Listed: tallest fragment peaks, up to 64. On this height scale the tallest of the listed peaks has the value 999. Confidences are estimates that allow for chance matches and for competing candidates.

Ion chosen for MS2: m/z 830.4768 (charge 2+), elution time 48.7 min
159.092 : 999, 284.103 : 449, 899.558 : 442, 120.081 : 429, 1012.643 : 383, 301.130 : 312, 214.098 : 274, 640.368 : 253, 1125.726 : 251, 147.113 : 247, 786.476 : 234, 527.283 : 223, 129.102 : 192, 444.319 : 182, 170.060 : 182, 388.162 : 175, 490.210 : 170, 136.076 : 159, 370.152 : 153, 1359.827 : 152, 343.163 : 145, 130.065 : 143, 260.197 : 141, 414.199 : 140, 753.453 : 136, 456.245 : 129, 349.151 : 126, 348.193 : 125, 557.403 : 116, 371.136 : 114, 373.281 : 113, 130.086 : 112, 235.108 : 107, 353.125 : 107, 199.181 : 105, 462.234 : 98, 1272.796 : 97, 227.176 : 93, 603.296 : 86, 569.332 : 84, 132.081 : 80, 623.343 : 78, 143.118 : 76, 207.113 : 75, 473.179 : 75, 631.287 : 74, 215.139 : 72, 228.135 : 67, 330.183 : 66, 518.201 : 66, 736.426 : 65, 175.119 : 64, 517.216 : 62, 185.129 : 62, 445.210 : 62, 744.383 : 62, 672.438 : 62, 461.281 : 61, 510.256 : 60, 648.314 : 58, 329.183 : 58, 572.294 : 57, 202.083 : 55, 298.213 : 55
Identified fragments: none made
Possible identities: no confident match
Observed mass: 1658.939 Da

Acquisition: Proteolysis: trypsin. Data were collected with HCD fragmentation on Q Exactive HF.